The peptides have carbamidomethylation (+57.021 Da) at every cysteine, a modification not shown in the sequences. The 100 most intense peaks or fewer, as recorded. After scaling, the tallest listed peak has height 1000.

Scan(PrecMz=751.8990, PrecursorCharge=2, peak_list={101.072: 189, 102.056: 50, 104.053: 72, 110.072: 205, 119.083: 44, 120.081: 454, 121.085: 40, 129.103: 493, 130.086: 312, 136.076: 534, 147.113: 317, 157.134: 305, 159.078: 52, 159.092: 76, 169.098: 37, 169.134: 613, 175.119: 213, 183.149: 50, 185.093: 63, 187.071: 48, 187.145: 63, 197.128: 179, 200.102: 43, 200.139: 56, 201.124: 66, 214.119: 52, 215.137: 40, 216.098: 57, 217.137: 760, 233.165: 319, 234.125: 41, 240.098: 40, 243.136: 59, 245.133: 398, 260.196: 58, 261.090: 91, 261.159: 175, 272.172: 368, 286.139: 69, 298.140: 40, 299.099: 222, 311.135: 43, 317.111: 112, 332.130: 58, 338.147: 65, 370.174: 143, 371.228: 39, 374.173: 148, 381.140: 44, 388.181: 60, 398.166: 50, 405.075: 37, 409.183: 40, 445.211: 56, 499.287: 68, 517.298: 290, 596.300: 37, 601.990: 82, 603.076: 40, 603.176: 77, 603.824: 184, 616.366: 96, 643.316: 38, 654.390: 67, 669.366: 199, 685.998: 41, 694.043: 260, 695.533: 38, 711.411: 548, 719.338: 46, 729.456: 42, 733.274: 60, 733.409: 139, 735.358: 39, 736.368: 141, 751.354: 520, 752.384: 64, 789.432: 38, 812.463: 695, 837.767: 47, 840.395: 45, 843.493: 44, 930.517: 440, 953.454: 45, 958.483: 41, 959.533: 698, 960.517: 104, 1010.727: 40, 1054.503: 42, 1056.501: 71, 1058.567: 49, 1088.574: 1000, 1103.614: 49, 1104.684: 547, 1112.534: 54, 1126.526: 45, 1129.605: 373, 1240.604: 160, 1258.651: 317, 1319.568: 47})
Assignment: IMEAQSNIVEQLK [very high, 99%]
Mods: none
Formula: C64H111N17O22S
Calculated mass: 1501.7810 Da
Cleavages seen: 10 of 12
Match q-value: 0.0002
Source protein: ATP synthase, putative (Tb11.01.1190, Q383Y7)
Protein positions: 78-90
Organism: Trypanosoma brucei
Order taken from the database: I1-M2, E10-Q11
Interpreted peaks: a(2) (217.137), y(1)-H2O (129.103), y(8) (930.517), b(2) (245.133), y(10) (1129.605), y(1) (147.113), y(11) (1258.651), y(1)-NH3 (130.086), y(4) (517.298), immonium Q (101.072), b(3) (374.173), y(5) (616.366), immonium M (104.053), y(4)-H2O (499.287), y(2) (260.196), b(4) (445.211), immonium E (102.056), y(9) (1058.567), y(7) (843.493), y(6) (729.456), y(3)-NH3 (371.228)

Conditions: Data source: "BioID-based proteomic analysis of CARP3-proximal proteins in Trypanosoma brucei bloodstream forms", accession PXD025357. Taxon: Trypanosoma brucei. The digesting enzyme was trypsin. The instrument was Q Exactive. The software merged each recognised isotope cluster into one peak at charge 1.